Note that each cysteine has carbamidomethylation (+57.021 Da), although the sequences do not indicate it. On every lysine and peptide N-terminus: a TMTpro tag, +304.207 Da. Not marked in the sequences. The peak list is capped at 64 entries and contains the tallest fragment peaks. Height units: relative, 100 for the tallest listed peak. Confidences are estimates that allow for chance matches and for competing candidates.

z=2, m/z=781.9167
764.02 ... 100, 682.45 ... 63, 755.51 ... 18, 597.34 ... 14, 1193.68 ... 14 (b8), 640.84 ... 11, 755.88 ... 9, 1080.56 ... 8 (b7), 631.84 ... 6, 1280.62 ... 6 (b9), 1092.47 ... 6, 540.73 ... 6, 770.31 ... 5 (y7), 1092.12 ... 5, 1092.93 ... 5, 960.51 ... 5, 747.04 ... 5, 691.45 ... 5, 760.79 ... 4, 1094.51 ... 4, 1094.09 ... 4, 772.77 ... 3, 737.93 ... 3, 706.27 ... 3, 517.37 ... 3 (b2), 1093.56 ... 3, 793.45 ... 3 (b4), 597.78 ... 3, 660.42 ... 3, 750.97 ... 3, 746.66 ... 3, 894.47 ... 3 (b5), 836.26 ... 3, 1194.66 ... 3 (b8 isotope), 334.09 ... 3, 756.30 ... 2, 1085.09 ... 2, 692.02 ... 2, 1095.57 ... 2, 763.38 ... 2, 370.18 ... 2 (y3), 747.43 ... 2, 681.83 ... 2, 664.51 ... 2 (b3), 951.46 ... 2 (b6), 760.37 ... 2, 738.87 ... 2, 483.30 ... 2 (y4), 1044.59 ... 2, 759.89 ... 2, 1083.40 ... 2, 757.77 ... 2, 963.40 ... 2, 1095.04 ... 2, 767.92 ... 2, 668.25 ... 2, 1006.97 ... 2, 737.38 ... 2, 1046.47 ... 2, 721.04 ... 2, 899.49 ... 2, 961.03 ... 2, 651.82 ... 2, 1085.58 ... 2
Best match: VIFETGELSTY - 0.90
Elemental formula: C66[13C]7H112N12[15N]2O23
Matched intensity: 13%
Termini: one end was not made by the enzyme
Order not shown by the fragments: V1-I2, T10-Y11

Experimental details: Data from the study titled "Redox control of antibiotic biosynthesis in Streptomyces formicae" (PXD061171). Species of origin: Streptomyces formicae. Experimental condition: material: whole-cell biomass; medium: SFM agar; time: 5 days growth. Protease used: trypsin. The mass spectrometer used was Orbitrap Eclipse, with CID as the fragmentation method. Fragment tolerance: 0.5 m/z.